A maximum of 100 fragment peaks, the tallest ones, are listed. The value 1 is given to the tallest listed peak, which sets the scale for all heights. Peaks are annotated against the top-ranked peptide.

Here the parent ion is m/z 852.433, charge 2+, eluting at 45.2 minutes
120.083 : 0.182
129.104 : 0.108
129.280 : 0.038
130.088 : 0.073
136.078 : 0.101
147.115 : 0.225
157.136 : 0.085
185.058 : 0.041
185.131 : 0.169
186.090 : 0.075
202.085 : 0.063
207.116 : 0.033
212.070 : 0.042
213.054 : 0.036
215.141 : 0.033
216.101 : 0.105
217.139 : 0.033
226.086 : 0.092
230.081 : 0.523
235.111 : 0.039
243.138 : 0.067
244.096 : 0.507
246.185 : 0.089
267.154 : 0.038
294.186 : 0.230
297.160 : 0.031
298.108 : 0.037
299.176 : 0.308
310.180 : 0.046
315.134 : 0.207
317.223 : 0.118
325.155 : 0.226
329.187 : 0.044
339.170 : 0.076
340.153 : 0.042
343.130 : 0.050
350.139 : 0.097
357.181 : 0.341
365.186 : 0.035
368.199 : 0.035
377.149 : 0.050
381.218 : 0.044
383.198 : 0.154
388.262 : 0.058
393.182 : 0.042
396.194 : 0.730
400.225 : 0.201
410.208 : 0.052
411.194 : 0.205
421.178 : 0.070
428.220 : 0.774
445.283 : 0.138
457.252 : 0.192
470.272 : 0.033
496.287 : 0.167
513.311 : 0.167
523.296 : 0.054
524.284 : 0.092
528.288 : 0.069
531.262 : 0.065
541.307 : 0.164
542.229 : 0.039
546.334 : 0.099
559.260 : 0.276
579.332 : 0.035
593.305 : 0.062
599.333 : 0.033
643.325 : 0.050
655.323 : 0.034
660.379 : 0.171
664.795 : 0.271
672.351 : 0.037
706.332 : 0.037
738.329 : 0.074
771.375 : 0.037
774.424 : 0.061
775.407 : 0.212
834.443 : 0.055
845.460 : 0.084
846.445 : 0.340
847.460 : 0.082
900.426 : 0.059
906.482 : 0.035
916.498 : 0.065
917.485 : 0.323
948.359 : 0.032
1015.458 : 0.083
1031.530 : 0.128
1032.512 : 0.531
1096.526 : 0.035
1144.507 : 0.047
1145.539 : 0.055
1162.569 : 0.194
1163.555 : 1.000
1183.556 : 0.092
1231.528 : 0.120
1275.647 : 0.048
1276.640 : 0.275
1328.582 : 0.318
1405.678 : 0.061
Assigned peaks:
ion	m/z
y1-18	129.104
y1-17	130.088
y1	147.115
a2	157.136
b2	185.131
internal AN	186.090
internal N[Deamidated]N-28	202.085
internal EI-28	215.141
internal NT	216.101
internal NE-18	226.086
internal N[Deamidated]N	230.081
internal EI	243.138
internal NE	244.096
y2	246.185
b3	299.176
internal ANE	315.134
y3	317.223
internal NEI-18	339.170
internal NEI	357.181
y4	388.262
a4	400.225
b4-18	410.208
b4-17	411.194
b4	428.220
y5	445.283
a5	513.311
b5-18	523.296
b5-17	524.284
b5	541.307
y6	546.334
b6-17	655.323
y7	660.379
b6	672.351
y8	775.407
y9	846.445
y10	917.485
y11	1032.512
y12-18	1145.539
y12	1163.555
y13	1276.640
y14	1405.678
Top candidate: LANEIMDAAN[Deamidated]NTGAAVK
Est. probability: 95%
Elemental formula: C70H118N20O27S
Monoisotopic mass: 1702.8196 Da
Explained intensity: 60%
Bonds covered: 15 of 16
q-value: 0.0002
Protein: Small ribosomal subunit protein uS7 (rpsG, A0A1D2LJ94)
Residues: 120-136
Species: Brochothrix thermosphacta
Neutral mass: 1702.851 Da
Residues whose order the peaks leave open: L1-A2

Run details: Recorded for this sample: material: bacterial cells; medium: meat simulation medium; time: exponential growth phase. The enzyme used for digestion was trypsin. Mass spectrometer: Q Exactive HF-X. Fragmentation method: HCD.